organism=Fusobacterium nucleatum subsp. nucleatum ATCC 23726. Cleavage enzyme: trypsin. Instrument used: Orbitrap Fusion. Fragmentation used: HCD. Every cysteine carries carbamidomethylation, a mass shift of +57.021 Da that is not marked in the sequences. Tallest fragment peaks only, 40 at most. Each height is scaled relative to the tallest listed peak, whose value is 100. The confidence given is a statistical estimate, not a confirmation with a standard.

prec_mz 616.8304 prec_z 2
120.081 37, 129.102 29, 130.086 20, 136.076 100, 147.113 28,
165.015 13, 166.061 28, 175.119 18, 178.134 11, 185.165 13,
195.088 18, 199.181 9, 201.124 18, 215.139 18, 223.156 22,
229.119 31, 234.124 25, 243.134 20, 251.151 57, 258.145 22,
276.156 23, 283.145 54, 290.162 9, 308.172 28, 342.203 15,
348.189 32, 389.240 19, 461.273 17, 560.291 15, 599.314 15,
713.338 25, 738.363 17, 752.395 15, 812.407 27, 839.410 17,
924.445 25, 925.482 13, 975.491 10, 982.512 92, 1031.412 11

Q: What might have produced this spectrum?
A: LHGLVFNNYR (99%)

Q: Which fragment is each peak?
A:
  136.08 immonium Y
  982.51 y8
  251.15 b2
  120.08 immonium F
  308.17 b3
  812.41 y6
  713.34 y5
  223.16 a2
  175.12 y1
  195.09 internal HG
  560.29 y9^2
  290.16 b3-H2O

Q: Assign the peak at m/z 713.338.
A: m/z 713.338 represents y5, namely the last 5 residues (FNNYR), charge 1+.

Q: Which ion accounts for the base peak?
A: Assignment for m/z 136.076: immonium Y, i.e. the immonium ion of tyrosine.

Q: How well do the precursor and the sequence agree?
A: Calculation gives m/z 616.8304, hence an error of 0.0 ppm.